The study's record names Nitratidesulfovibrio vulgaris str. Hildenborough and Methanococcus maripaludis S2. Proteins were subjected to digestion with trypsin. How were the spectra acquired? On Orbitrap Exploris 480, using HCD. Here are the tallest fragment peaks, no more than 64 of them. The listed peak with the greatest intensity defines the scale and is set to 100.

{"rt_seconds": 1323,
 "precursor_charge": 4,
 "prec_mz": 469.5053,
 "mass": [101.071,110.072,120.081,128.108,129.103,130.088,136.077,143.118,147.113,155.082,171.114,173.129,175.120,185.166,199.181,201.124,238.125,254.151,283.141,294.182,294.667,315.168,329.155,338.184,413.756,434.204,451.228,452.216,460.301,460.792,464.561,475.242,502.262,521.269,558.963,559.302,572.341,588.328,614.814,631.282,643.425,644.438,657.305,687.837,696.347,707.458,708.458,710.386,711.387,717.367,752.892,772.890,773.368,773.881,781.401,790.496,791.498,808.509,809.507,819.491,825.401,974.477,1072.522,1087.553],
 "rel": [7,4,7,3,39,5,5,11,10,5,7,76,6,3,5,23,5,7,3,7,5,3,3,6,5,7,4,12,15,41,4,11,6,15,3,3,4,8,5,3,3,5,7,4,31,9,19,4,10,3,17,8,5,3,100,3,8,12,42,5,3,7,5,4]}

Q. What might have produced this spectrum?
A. TVIGLYRPNSGEIHYR
P(correct): 99%

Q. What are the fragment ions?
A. Imm-H = 110.072; Imm-Y = 136.077; internal IG-CO = 143.118; internal IG = 171.114; a2 = 173.129; y1 = 175.120; b2 = 201.124; y3 2+ = 238.125; y4 2+ = 294.667; y2 = 338.184; y3 = 475.242; y12 3+ = 502.262; y13 3+ = 521.269; y14 3+ = 558.963; y14 3+ 13C = 559.302; y4 = 588.328; y10 2+ = 614.814; y11-NH3 2+ = 687.837; y11 2+ = 696.347; y5 = 717.367; y12 2+ = 752.892; y13-NH3 2+ = 772.890; y13 2+ = 781.401; y9 = 1072.522

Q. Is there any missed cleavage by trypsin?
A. It has none.

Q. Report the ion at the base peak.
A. The annotation at m/z 781.401 is y13 2+, which stands for the last 13 residues (GLYRPNSGEIHYR), charge 2+.

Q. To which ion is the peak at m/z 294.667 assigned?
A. The signal at m/z 294.667 corresponds to y4 2+, namely the last 4 residues (IHYR), charge 2+.

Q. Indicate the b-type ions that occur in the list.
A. b2.